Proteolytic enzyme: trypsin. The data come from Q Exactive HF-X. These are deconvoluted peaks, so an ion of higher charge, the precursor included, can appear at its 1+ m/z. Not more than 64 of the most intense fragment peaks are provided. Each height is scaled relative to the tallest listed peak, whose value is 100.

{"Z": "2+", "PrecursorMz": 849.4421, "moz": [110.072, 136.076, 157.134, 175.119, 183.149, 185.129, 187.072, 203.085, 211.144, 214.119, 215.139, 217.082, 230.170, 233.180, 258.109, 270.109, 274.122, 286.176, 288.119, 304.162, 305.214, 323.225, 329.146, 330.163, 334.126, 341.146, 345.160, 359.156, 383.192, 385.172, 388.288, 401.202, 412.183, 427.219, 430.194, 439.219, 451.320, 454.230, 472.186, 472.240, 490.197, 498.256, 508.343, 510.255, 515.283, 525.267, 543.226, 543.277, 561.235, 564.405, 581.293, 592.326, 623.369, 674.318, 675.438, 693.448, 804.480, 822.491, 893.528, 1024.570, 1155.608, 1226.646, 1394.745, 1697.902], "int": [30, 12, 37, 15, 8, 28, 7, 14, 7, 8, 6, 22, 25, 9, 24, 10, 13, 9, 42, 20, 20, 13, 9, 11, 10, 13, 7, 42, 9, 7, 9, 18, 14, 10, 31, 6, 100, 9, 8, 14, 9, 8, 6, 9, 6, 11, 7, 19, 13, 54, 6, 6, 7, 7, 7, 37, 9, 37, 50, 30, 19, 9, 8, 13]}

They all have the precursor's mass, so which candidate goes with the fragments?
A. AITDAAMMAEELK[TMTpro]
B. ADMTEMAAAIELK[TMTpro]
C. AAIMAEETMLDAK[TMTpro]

A = AITDAAMMAEELK[TMTpro].

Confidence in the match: firm, 99%
Matched peaks:
  451.320 y1
  564.405 y2
  693.448 y3
  822.491 y4
  893.528 y5
  1024.570 y6
  1155.608 y7
  1226.646 y8
  185.129 b2
  286.176 b3
  401.202 b4
  472.240 b5
  543.277 b6
  674.318 b7
  675.438 y3-H2O
  804.480 y4-H2O
  383.192 b4-H2O
  454.230 b5-H2O
  525.267 b6-H2O
  157.134 a2
  515.283 a6
  187.072 int(DA)
  203.085 int(AM)
  215.139 int(IT)
  217.082 int(TD)
  258.109 int(DAA)
  270.109 int(TDA-H2O)
  274.122 int(AAM)
  288.119 int(TDA)
  334.126 int(AMM)
  359.156 int(TDAA)
  305.214 cleaved tag